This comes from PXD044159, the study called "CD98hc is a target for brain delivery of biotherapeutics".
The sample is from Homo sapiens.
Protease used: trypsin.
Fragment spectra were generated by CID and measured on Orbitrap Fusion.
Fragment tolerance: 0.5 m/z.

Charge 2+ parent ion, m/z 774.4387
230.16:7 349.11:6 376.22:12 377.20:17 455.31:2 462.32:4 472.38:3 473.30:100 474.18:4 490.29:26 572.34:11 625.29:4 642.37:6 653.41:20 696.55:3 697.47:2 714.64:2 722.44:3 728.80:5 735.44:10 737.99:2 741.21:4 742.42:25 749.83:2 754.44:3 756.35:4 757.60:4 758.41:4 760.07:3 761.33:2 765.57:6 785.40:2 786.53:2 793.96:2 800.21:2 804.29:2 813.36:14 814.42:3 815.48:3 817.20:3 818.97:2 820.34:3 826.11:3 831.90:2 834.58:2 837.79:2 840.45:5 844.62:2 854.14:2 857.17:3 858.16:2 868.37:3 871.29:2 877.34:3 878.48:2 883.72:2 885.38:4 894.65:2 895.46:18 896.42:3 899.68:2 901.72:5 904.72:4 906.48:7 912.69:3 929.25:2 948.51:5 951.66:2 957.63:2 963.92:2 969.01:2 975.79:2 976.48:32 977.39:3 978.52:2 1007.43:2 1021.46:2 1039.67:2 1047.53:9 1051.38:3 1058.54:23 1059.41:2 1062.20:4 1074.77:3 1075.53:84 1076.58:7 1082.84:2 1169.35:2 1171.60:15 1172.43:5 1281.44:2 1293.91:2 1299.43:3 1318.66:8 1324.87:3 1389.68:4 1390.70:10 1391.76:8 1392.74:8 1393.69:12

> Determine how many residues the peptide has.
Peptide length = 8 residues.

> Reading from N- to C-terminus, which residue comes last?
Lysine, symbol K.

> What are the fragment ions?
* 376.22 = y1
* 473.30 = y2
* 572.34 = y3
* 735.44 = y4
* 895.46 = y5
* 1058.54 = y6
* 1171.60 = y7
* 377.20 = b1
* 490.29 = b2
* 653.41 = b3
* 813.36 = b4
* 976.48 = b5
* 1075.53 = b6
* 455.31 = y2-18
* 472.38 = b2-18
* 462.32 = a2
* 625.29 = a3
* 785.40 = a4
* 1047.53 = a6
* 474.18 = y2 13C
* 814.42 = b4 13C
* 896.42 = y5 13C
* 977.39 = b5 13C
* 1059.41 = y6 13C
* 1076.58 = b6 13C

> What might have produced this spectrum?
1) [TMT6plex]-FLYC[Carbamidomethyl]YVPK[TMT6plex], confident, 99%

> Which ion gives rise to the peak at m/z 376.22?
That peak, m/z 376.22, is y1: the last residue (K), charge 1+.